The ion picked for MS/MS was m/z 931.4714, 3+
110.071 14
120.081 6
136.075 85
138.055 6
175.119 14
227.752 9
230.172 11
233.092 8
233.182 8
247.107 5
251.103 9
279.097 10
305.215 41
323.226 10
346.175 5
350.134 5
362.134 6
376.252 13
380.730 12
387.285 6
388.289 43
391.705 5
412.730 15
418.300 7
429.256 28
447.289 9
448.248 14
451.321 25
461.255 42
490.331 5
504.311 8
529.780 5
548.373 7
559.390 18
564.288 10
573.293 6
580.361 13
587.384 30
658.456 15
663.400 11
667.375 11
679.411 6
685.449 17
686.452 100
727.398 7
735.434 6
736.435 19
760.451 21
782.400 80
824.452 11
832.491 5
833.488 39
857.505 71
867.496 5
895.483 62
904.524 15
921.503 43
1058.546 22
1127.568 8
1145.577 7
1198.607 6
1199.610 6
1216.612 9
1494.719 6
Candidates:
  [TMTpro]-AAGYDLYSAYDYTIPPM[Oxidation]EK[TMTpro] (0.99)
Formula: C116[13C]14H192N22[15N]4O39S | Theoretical neutral mass: 2791.3912 Da | Error: +0.4 ppm | Share of listed intensity explained: 60% | Bond coverage: 15 of 18 | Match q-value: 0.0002 | From protein: Deoxyuridine 5'-triphosphate nucleotidohydrolase, mitochondrial (DUT, P33316) | Position in protein: 133-151 | Organism: Homo sapiens | Neutral mass: 2791.392 Da | Order not fixed by the main ion series: Y10-D11, Y12-I14
Peak annotations:
110.071 14 ?
120.081 6 ?
136.075 85 imm Y
138.055 6 ?
175.119 14 ?
227.752 9 ?
230.172 11 ?
233.092 8 int YS-H2O
233.182 8 ?
247.107 5 ?
251.103 9 int YS
279.097 10 int YD
305.215 41 whole tag
323.226 10 ?
346.175 5 ?
350.134 5 int AYD
362.134 6 ?
376.252 13 b1
380.730 12 y4-CH4SO 2+
387.285 6 ?
388.289 43 ?
391.705 5 ?
412.730 15 y4 2+
418.300 7 ?
429.256 28 y5-CH4SO 2+
447.289 9 b2
448.248 14 ?
451.321 25 y1
461.255 42 y5 2+
490.331 5 ?
504.311 8 b3
529.780 5 ?
548.373 7 ?
559.390 18 ?
564.288 10 ?
573.293 6 ?
580.361 13 y2
587.384 30 ?
658.456 15 ?
663.400 11 y3-CH4SO
667.375 11 b4
679.411 6 ?
685.449 17 ?
686.452 100 ?
727.398 7 y3
735.434 6 ?
736.435 19 ?
760.451 21 y4-CH4SO
782.400 80 b5
824.452 11 y4
832.491 5 ?
833.488 39 ?
857.505 71 y5-CH4SO
867.496 5 ?
895.483 62 b6
904.524 15 ?
921.503 43 y5
1058.546 22 b7
1127.568 8 b8-H2O
1145.577 7 b8
1198.607 6 b9-H2O
1199.610 6 b9-H2O 13C
1216.612 9 b9
1494.719 6 b11

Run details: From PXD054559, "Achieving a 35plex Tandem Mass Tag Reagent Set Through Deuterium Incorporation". Sampled organism(s): Homo sapiens. Conditions of this sample: material: cells. Protease used: trypsin. How were the ions fragmented? By HCD.